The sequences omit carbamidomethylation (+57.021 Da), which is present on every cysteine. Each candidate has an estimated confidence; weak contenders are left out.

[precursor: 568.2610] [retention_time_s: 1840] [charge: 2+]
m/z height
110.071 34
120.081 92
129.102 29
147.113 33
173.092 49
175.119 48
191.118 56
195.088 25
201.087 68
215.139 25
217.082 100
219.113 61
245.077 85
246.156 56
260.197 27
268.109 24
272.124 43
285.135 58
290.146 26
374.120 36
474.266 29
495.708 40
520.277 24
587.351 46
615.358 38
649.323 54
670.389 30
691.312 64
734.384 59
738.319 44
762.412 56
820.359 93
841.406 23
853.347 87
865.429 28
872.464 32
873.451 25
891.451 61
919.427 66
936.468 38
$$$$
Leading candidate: DEEIEMELK
Reliability: confident
Precursor error: -3.5 ppm
Backbone bonds with an ion: 6 of 8
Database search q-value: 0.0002
Peak assignments: y1-H2O (129.102), y1 (147.113), a2 (217.082), b2 (245.077), y2 (260.197), b3 (374.120), y4 (520.277), y5 (649.323), y6 (762.412), y7 (891.451)

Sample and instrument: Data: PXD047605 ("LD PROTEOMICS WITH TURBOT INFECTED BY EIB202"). Material from Scophthalmus maximus was analysed. Liver homogenised in sucrose buffer, lipid droplets purified by ultracentrifugation and washing, proteins extracted; 4D label-free LC-MS/MS on Q Exactive HF. Peptides were produced with trypsin as the protease. Fragmentation: HCD; instrument: Q Exactive HF.